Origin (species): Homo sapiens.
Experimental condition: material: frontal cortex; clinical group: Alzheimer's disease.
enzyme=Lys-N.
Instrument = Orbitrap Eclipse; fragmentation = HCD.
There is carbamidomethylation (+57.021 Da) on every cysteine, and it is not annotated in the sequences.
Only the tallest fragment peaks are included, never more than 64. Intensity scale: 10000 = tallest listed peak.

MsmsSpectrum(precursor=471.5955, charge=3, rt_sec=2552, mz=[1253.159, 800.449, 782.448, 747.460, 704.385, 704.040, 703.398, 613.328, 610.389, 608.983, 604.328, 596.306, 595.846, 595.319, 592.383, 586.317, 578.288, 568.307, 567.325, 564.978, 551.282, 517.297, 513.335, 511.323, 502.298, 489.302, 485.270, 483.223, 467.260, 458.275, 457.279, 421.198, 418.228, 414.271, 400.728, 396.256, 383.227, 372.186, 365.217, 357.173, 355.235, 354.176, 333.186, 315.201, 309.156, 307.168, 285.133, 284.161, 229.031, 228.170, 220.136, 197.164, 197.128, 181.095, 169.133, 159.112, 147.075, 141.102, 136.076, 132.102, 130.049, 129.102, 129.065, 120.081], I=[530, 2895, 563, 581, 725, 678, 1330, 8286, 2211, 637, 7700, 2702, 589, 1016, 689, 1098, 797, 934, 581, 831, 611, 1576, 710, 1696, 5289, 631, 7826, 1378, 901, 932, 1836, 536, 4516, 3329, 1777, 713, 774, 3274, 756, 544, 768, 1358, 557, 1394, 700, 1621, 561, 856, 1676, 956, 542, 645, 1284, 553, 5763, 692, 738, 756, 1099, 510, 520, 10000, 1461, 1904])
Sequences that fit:
  KGGEIQPVSVKVGD: secure
Mods: none
Calculated monoisotopic mass: 1411.7671 Da
Mass error: -1.7 ppm
Explained intensity: 61%
Bonds covered: 7 of 13
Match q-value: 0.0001
From protein: 10 kDa heat shock protein, mitochondrial (HSPE1, P61604)
Location: 56-69
Protein's organism: Homo sapiens
Order not shown by the fragments: K1-E4, K11-D14
Peaks accounted for: 613.328 = b6, 485.270 = b5, 604.328 = y6, 169.133 = internal PV-CO, 418.228 = y4, 414.271 = internal VSVK, 372.186 = b4, 800.449 = y8, 596.306 = b6-NH3, 610.389 = internal PVSVKV, 457.279 = a5, 400.728 = y8++, 511.323 = internal PVSVK, 307.168 = b6++, 517.297 = y5, 315.201 = internal SVK, 354.176 = b4-H2O, 703.398 = y7, 197.128 = internal PV, 586.317 = y6-H2O, 595.319 = b6-H2O, 228.170 = internal VK, 467.260 = b5-H2O, 284.161 = internal PVS, 383.227 = internal PVSV, 357.173 = internal GGEI